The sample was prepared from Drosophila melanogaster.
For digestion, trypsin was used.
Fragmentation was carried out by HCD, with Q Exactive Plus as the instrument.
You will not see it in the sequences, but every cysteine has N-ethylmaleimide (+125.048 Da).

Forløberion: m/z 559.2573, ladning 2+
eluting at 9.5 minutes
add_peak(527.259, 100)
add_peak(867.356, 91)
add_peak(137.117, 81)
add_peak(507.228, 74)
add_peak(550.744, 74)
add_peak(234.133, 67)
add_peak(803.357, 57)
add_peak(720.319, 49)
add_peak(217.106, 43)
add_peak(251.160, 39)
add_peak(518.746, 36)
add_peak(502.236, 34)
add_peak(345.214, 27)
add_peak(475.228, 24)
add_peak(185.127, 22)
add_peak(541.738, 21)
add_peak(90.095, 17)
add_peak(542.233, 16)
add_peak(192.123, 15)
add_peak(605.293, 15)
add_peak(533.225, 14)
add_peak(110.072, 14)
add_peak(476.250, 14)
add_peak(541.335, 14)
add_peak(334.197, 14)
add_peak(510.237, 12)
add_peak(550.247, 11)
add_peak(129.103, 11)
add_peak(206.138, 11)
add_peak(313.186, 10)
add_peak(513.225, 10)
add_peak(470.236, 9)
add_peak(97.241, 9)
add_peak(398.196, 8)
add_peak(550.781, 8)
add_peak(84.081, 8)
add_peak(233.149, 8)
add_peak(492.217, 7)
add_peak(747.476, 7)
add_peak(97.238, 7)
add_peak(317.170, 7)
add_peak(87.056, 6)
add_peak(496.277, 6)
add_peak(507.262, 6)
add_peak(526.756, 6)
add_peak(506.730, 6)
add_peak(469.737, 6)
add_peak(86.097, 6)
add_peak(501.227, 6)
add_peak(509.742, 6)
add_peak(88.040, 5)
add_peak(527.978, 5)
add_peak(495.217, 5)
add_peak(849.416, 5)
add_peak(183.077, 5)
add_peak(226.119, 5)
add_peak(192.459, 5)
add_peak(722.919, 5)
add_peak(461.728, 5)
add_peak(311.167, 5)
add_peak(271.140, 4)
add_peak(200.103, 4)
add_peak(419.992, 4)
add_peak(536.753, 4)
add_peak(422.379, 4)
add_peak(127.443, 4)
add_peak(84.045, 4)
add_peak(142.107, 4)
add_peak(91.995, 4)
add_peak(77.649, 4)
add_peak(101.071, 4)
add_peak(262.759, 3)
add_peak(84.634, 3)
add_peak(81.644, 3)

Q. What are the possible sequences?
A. {"NK[Label:13C(6)15N(2)]M[Oxidation]DEYQR[Label:13C(6)15N(4)]": "99%"}

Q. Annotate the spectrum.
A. y1 at 185.127; y2 at 313.186; y3 at 476.250; y4 at 605.293; y5 at 720.319; y6 at 867.356; y7 2+ at 502.236; b2 at 251.160; b3 at 398.196; b4 at 513.225; y6-CH4SO at 803.357; y7-CH4SO 2+ at 470.236; b2-H2O at 233.149; b2-NH3 at 234.133; b3-CH4SO at 334.197; b4-H2O at 495.217; a1 at 87.056; precursor-CH4SO 2+ at 527.259; precursor-H2O 2+ at 550.247; precursor-NH3 2+ at 550.744; imm(E-H2O) at 84.045; imm(D) at 88.040; imm(Q) at 101.071

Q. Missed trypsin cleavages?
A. Missed cleavages: none.

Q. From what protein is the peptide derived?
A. procollagen-proline 4-dioxygenase (PH4alphaEFB, Q9VA69), residues 62 to 69.

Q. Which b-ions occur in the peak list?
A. b2, b3 and b4.

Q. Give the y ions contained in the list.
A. y1, y2, y3, y4, y5, y6 and y7.